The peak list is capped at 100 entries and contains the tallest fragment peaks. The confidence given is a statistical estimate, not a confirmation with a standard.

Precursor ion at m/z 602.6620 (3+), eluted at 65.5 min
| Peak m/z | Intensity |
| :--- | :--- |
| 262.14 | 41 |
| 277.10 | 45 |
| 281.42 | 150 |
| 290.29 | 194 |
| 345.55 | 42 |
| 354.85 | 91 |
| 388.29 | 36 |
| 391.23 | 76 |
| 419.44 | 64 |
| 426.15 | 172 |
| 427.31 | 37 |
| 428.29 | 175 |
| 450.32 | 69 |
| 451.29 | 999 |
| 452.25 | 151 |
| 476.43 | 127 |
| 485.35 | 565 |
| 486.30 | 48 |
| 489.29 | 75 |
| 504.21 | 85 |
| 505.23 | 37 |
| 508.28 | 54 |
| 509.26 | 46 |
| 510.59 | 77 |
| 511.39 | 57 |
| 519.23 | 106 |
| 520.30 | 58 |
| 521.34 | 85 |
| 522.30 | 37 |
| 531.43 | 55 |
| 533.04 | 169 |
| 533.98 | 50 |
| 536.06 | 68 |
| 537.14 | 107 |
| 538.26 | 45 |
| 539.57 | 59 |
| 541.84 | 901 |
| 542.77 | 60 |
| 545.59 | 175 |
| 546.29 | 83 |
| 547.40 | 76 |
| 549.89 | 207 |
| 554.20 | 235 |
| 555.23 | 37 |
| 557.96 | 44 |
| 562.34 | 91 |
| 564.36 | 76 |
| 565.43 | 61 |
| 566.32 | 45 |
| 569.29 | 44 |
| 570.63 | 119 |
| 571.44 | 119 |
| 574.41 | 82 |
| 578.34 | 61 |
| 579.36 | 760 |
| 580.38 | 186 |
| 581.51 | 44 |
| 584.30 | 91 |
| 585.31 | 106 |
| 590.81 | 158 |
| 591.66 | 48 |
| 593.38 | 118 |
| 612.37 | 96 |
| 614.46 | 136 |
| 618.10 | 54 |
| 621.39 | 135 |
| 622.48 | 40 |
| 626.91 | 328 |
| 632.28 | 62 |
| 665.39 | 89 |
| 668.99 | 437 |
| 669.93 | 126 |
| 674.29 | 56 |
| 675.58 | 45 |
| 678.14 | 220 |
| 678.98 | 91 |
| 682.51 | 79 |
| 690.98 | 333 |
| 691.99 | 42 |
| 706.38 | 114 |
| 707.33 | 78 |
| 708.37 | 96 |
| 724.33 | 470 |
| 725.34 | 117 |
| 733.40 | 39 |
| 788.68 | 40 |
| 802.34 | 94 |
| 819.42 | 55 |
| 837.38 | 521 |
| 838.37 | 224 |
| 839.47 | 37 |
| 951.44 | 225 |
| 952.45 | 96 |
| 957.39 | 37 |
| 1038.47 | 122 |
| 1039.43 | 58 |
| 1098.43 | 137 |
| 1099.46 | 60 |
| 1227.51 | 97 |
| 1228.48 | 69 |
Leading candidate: GDGPVQGIINFEQK(tmtpro)
Est. probability: 99%
Other possibilities: none
PTMs: a TMTpro tag on K14; Error: -0.1 ppm; Bonds covered: 8 of 13; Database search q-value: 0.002; From protein: Superoxide dismutase [Cu-Zn] (SOD1, P00441); Residues: 11-24; Precursor neutral mass: 1804.964 Da; Order not fixed by the main ion series: G1-V5, G7-I8
Assigned peaks:
451.29,y1
541.84,y6²⁺
579.36,y2
485.35,y5²⁺
837.38,b9
724.33,b8
690.98,y9²⁺
626.91,y8²⁺
554.20,b6
951.44,b10
838.37,b9 isotope
549.89,b11²⁺
290.29,y2²⁺
580.38,y2 isotope
428.29,y4²⁺
426.15,b5
452.25,y1 isotope
1098.43,b11
614.46,b12²⁺
476.43,b10²⁺
725.34,b8 isotope
537.14,b6-NH3
1227.51,b12
708.37,y3
354.85,y3²⁺
562.34,y2-NH3
1228.48,b12 isotope
1099.46,b11 isotope
819.42,b9-H2O
538.26,b6-NH3 isotope
555.23,b6 isotope
427.31,b5 isotope

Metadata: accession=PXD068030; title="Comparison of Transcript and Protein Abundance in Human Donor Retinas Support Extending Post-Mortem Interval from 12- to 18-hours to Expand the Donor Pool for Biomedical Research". The sample was obtained from Homo sapiens. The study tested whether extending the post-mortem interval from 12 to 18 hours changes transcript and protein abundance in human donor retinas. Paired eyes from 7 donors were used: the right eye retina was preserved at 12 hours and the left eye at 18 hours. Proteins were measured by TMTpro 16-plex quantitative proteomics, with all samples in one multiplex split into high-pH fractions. Retina punches were lysed in SDS/TEAB by bead beating and sonication, then S-Trap trypsin digested and TMTpro 16-plex labelled. The mixture was split into 20 online high-pH fractions, then run on low-pH 140-min RP LC on an Orbitrap Eclipse with SPS-MS3. The sample: material: retina (macular punch inferior to fovea); mixed in multiplex: post-mortem interval 12 h and 18 h, 7 donors; fraction: high pH fraction 22% acetonitrile. The peptides result from digestion with trypsin. Spectra were recorded on Orbitrap Eclipse using CID fragmentation. Expect fragment mass errors of up to 0.5 m/z.